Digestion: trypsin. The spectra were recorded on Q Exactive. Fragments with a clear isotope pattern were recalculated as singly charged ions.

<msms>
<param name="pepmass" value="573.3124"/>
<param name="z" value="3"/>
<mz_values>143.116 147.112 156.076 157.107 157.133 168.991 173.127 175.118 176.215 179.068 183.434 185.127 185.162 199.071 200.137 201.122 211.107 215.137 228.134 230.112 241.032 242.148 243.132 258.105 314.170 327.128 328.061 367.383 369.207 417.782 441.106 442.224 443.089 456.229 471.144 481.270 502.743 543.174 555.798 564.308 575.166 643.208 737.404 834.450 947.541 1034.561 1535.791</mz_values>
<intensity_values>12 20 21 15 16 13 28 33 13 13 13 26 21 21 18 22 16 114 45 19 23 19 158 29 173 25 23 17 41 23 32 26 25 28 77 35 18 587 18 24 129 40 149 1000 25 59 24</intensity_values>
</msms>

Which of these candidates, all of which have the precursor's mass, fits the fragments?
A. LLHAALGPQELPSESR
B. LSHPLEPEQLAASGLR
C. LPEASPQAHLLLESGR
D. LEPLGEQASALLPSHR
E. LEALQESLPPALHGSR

(E)
How many b and y ions match? 1 for A, 2 for B, 1 for C, 2 for D and 9 for E.

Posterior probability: 99%
Explained peaks: 157.107 y1-H2O+, 157.133 internal-AL-CO, 173.127 internal-SL-CO, 175.118 y1+, 185.127 internal-AL, 201.122 internal-SL, 215.137 a2+, 230.112 internal-QE-CO, 242.148 internal-LQ, 243.132 b2+, 258.105 internal-QE, 314.170 b3+, 369.207 y7++, 442.224 internal-EALQ, 456.229 y4+, 737.404 y7+, 834.450 y8+, 947.541 y9+, 1034.561 y10+